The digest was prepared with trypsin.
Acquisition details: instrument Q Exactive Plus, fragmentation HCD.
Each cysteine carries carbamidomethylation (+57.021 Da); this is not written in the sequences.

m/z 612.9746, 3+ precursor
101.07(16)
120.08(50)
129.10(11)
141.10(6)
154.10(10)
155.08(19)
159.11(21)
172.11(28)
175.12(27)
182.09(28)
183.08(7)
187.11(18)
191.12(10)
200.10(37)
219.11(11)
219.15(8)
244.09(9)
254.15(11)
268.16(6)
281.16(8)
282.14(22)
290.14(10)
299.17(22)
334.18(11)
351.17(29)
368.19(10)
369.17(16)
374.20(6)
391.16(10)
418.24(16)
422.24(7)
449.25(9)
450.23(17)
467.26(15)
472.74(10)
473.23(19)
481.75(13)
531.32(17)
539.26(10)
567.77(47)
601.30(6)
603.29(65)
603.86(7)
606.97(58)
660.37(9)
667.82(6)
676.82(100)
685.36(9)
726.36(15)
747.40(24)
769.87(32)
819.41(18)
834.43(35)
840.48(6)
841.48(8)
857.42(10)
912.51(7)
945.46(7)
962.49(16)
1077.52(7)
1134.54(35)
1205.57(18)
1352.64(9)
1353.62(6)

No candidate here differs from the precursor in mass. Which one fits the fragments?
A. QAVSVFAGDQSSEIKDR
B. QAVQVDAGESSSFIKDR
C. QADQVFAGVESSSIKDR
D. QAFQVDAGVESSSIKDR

Final answer: A, QAVSVFAGDQSSEIKDR. Counting the matched b and y ions gives 23 for A, 8 for B, 6 for C and 6 for D.

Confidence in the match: 0.99
Interpreted peaks: y1 175.12, y2 290.14, y3 418.24, y4 531.32, y5 660.37, y6 747.40, y6++ 374.20, y7 834.43, y8 962.49, y8++ 481.75, y9 1077.52, y9++ 539.26, y10 1134.54, y10++ 567.77, y11 1205.57, y11++ 603.29, y12 1352.64, y12++ 676.82, y13++ 726.36, y14++ 769.87, y15++ 819.41, b2 200.10, b3 299.17, y8-NH3 945.46, y8-H2O++ 472.74, y8-NH3++ 473.23, y12-H2O++ 667.82, b2-H2O 182.09, b2-NH3 183.08, b3-H2O 281.16, b3-NH3 282.14, b4-H2O 368.19, b4-NH3 369.17, b5-H2O 467.26, b7-H2O 685.36, b9-H2O 857.42, a1 101.07, a2 172.11, p-H2O+++ 606.97, VS-CO internal 159.11, VS internal 187.11, FA-CO internal 191.12, FA internal 219.11, DQ internal 244.09, SVF internal 334.18, FAGD internal 391.16, immonium F 120.08